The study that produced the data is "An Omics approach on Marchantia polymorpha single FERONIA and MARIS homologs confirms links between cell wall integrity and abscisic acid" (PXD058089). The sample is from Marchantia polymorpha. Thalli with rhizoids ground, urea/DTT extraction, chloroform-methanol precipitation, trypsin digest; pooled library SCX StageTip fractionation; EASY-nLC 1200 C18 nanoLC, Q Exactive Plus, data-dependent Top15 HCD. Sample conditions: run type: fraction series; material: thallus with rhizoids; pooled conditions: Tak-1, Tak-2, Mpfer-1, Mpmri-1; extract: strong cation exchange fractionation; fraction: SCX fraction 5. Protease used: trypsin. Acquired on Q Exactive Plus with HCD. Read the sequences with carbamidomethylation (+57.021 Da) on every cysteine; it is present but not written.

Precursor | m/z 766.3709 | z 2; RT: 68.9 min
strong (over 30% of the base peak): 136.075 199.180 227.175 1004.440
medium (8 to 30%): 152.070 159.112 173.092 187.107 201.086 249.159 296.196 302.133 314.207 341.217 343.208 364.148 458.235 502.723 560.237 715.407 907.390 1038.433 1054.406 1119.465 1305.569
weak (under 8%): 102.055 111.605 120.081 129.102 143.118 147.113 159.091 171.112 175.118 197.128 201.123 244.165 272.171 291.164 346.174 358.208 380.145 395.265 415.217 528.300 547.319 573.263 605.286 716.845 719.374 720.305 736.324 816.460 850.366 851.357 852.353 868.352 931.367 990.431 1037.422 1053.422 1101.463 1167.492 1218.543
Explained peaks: 136.075 immonium Y; 159.112 int(SV-CO); 175.118 y1; 187.107 int(SV); 199.180 a2; 201.123 int(LS); 227.175 b2; 272.171 y2; 296.196 b3-H2O; 302.133 int(SVD); 314.207 b3; 343.208 y3; 395.265 b4-H2O; 415.217 int(LSVD); 458.235 y4; 502.723 y9^2; 528.300 b5; 560.237 y10^2; 573.263 y5; 736.324 y6; 850.366 y7; 907.390 y8; 1004.440 y9; 1101.463 y10-H2O; 1119.465 y10; 1218.543 y11; 1305.569 y12
Best candidate: LLSVDPGNYDDAPR
Certainty: 99%
Elemental formula: C66H102N18O24
Share of listed intensity explained: 61%
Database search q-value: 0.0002
Protein match: 5-oxoprolinase (AXG93_4666s1210, A0A176W262)
Residues: 41-54
Neutral mass: 1530.727 Da
Stretches of unproven order: none
Probable co-eluting peptide: AEYIWM[Oxidation]DGQEGSK, 2+, precursor 765.33. Ions: 147.113 y1; 201.086 b2; 291.164 y3; 364.148 b3; 605.286 y6; 1053.422 y9